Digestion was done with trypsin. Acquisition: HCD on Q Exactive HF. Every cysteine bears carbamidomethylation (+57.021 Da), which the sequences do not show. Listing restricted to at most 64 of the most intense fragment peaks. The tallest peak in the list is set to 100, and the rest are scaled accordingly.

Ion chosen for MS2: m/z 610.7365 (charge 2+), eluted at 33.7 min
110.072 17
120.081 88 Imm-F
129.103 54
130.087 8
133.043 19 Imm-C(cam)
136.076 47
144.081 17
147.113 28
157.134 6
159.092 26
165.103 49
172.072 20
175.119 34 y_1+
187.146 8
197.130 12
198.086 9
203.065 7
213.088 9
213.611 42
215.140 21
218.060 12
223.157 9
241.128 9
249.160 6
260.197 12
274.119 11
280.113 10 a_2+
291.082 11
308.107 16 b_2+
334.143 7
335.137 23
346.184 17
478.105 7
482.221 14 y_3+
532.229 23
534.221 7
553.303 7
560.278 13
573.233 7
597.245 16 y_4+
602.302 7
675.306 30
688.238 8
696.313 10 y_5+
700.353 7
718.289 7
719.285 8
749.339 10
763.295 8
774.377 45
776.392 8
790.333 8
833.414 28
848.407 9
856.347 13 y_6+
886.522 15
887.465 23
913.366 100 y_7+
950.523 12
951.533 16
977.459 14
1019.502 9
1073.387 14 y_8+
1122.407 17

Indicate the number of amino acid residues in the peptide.
Residue count: 9.

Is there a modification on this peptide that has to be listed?
None to report.

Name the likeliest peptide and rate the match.
FCGCVDCFR
Conf.: 99%

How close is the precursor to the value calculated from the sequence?
From the calculated m/z, 610.7359, an error of +1.0 ppm follows.

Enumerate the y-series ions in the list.
y1, y3, y4, y5, y6, y7 and y8.